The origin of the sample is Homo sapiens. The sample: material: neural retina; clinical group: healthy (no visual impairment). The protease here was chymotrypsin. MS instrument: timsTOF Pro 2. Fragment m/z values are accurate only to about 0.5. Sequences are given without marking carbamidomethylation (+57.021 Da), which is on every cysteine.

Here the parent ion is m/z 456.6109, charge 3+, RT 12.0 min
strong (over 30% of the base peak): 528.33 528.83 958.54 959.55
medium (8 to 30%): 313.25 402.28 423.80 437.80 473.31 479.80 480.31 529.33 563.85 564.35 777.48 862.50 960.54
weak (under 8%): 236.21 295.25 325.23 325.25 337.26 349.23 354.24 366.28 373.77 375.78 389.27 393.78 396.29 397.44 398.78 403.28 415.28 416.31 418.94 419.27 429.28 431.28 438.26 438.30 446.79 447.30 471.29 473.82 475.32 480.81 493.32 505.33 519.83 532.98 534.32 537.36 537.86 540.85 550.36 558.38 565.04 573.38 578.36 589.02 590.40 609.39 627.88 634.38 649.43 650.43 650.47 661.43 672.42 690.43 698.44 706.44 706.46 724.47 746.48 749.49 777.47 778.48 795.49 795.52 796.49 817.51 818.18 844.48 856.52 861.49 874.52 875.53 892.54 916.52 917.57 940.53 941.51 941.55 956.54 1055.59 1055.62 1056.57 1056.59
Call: LKAPPARPVKGAY (confident, 99%)
Precursor error: +1.7 ppm; Matched intensity: 44%; From protein: KH domain-containing, RNA-binding, signal transduction-associated protein 1 (KHDRBS1, Q07666); Position in protein: 423-435; Protein's organism: Homo sapiens; Neutral mass: 1366.811 Da; Cleavage: one end was not made by the enzyme
Interpreted peaks:
mz,ion
438.26,y4
537.36,y5
634.38,y6
861.49,y8
431.28,y8(2+)
958.54,y9
479.80,y9(2+)
1055.59,y10
528.33,y10(2+)
563.85,y11(2+)
313.25,b3
578.36,b6
295.25,b3-H2O
959.55,y9+i